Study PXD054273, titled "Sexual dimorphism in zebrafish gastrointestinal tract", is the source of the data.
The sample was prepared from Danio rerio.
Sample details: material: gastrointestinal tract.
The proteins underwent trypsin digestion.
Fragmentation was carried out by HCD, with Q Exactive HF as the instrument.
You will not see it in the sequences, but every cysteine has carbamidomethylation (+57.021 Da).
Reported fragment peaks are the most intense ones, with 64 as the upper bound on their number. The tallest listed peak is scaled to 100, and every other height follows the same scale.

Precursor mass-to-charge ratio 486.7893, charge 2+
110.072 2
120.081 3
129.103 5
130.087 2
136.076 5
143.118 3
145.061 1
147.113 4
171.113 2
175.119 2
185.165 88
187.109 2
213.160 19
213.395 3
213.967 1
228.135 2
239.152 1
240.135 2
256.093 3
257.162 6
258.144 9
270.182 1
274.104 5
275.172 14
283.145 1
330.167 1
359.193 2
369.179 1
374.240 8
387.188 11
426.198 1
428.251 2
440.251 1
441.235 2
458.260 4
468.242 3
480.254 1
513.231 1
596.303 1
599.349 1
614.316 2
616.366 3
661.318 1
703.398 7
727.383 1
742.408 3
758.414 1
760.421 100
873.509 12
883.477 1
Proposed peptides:
1. VIGSELVQK (99%)
PTMs: none | Chemical formula: C43H77N11O14 | Mass error: -1.1 ppm | Backbone bonds with an ion: 7 of 8 | Protein match: 26S proteasome regulatory subunit 7 (psmc2, Q7T3B1) | Protein's organism: Danio rerio
Marked peaks: y1 +K 147.113 | y2 +Q 275.172 | y3 +V 374.240 | y5 +EL 616.366 | y6 +S 703.398 | y7 +G 760.421 | y8 +I 873.509 | b2 +VI 213.160 | b3 +G 270.182 | y1-H2O 129.103 | y1-NH3 130.087 | y2-H2O 257.162 | y2-NH3 258.144 | y7-H2O 742.408 | y8-H2O^2+ 428.251 | b5-H2O 468.242 | a2 185.165 | internal IG-CO 143.118 | internal GS 145.061 | internal IG 171.113 | internal VQ 228.135 | internal GSE-H2O 256.093 | internal GSE 274.104 | internal SEL 330.167 | internal IGSE 387.188